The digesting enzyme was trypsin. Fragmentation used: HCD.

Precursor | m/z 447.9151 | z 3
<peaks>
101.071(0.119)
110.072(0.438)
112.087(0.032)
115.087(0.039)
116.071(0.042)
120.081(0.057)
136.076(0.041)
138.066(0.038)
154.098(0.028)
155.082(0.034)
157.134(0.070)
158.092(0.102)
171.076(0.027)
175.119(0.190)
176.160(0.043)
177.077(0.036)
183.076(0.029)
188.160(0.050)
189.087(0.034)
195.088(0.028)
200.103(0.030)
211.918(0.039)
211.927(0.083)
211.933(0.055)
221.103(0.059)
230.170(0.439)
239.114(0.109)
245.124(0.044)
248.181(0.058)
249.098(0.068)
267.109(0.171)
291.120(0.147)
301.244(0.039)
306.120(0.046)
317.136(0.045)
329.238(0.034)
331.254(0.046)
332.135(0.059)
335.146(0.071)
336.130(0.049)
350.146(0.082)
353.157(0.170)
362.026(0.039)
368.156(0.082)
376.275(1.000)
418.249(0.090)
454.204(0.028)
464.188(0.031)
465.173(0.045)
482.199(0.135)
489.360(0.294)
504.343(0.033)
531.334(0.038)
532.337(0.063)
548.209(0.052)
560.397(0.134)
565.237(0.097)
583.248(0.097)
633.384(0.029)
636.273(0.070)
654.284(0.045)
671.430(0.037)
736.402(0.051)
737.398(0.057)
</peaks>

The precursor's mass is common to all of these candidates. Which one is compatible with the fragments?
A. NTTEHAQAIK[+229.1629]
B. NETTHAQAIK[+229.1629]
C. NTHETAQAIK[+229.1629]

Chosen: C (NTHETAQAIK[+229.1629]). The b and y ion matches total 5 for A, 5 for B and 7 for C.

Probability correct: 99%
Assignments: 376.275 [y1], 230.170 [whole tag], 110.072 [immonium H], 489.360 [y2], 267.109 [internal-HE], 353.157 [b3], 482.199 [b4], 560.397 [y3], 101.071 [immonium Q], 239.114 [internal-TH], 583.248 [b5], 565.237 [b5-H2O], 368.156 [internal-THE], 350.146 [internal-THE-H2O], 335.146 [b3-H2O], 636.273 [b6-H2O], 249.098 [internal-HE-H2O], 221.103 [internal-TH-H2O], 336.130 [b3-NH3], 654.284 [b6], 465.173 [b4-NH3], 671.430 [y4-NH3], 464.188 [b4-H2O], 200.103 [internal-AQ], 454.204 [a4]